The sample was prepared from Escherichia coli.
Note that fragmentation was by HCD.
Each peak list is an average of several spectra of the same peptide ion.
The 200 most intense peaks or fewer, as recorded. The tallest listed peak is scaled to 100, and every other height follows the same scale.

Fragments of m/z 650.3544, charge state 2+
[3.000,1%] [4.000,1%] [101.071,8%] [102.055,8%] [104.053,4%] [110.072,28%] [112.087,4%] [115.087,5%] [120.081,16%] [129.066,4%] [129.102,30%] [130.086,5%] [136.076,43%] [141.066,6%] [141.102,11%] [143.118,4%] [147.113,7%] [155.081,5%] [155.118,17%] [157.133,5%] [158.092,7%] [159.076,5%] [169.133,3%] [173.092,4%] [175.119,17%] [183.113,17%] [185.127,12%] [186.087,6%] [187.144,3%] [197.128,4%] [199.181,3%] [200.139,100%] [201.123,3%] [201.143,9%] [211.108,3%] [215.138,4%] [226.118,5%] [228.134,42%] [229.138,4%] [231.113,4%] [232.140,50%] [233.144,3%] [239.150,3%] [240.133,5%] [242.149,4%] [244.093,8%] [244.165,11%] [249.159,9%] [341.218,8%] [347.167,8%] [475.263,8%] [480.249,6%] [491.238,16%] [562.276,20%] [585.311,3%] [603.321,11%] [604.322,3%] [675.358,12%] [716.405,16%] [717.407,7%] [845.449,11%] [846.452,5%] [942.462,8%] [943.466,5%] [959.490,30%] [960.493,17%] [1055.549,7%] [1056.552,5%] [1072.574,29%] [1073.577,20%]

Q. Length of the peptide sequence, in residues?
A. 11 amino acid residues.

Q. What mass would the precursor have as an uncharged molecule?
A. 1298.694 Da = 2 × (m/z − 1.00728).

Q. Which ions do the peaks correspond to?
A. y1 = 175.12 | y2 = 232.14 | y3 = 347.17 | y4 = 475.26 | y5 = 603.32 | y6 = 716.41 | y7 = 845.45 | y8 = 959.49 | y8²⁺ = 480.25 | y9 = 1072.57 | b2 = 228.13 | b3 = 341.22 | y1-NH3 = 158.09 | y5-H2O = 585.31 | y8-NH3 = 942.46 | y9-NH3 = 1055.55 | b2-NH3 = 211.11 | a2 = 200.14 | int LQ = 242.15 | int NE = 244.09 | Q immonium = 101.07 | E immonium = 102.06 | R-NH3 immonium = 112.09 | a2 isotope = 201.14 | b2 isotope = 229.14 | y2 isotope = 233.14 | y5 isotope = 604.32 | y6 isotope = 717.41 | y7 isotope = 846.45 | y8-NH3 isotope = 943.47 | y8 isotope = 960.49 | y9-NH3 isotope = 1056.55 | y9 isotope = 1073.58

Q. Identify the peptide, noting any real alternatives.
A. NILNELQKDGR, almost certain, 99%